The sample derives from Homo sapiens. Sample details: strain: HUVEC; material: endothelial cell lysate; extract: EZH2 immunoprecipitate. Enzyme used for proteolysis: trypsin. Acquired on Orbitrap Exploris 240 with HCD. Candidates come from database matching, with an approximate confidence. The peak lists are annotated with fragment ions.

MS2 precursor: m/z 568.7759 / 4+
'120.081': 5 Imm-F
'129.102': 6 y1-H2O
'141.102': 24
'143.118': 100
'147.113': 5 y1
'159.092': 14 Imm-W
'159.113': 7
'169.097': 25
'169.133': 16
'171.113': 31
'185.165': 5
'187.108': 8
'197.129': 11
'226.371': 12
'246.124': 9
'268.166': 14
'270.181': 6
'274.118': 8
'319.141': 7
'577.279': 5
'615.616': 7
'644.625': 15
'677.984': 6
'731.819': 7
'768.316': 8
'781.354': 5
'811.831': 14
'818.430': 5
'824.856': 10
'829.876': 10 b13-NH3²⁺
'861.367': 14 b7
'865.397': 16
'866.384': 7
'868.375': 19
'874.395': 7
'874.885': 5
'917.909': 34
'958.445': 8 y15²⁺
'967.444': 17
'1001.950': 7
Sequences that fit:
1. KLDDM(ox)QNIFWCHKTFTTK (very weak)
Neutral mass: 2271.074 Da